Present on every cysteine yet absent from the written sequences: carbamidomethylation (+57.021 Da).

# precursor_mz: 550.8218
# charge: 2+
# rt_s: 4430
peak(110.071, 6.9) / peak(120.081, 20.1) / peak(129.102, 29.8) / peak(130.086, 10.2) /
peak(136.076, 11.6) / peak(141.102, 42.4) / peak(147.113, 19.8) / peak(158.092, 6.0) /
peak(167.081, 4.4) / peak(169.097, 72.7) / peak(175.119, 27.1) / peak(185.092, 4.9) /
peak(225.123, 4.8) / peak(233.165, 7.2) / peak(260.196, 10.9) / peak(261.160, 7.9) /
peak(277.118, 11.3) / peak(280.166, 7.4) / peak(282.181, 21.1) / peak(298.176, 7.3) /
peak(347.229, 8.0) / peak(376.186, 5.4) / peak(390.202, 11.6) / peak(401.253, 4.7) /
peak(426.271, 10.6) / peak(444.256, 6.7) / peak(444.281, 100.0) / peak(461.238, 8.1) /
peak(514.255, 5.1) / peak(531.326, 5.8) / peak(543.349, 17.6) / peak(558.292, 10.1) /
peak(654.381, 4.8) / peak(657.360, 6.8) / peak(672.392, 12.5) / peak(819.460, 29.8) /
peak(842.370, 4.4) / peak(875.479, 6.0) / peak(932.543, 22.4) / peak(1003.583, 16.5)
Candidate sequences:
  PALFEVPSLK: firm, 99%
PTMs: none; Formula: C53H85N11O14; Theoretical neutral mass: 1099.6277 Da; Backbone bonds with an ion: 9 of 9; Observed mass: 1099.629 Da; Order not shown by the fragments: none
What each peak is: F immonium at 120.081 | y1-H2O at 129.102 | y1-NH3 at 130.086 | a2 at 141.102 | y1 at 147.113 | int. PS-H2O at 167.081 | b2 at 169.097 | int. PS at 185.092 | int. LF-CO at 233.165 | y2 at 260.196 | int. LF at 261.160 | int. FE at 277.118 | int. PSL-H2O at 280.166 | b3 at 282.181 | int. PSL at 298.176 | y3 at 347.229 | int. FEV at 376.186 | int. LFE at 390.202 | y4-H2O at 426.271 | y4 at 444.281 | int. ALFE at 461.238 | y5 at 543.349 | b5 at 558.292 | y6-H2O at 654.381 | b6 at 657.360 | y6 at 672.392 | y7 at 819.460 | y8 at 932.543 | y9 at 1003.583

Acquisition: The origin of the sample is Homo sapiens. The sample: clinical group: histologically normal; time: adult; material: frontal cortex; extract: basic reversed-phase peptide fractionation; method: basic reversed-phase fractionation, LTQ Orbitrap Elite; fraction: 12. Fragmentation method: HCD.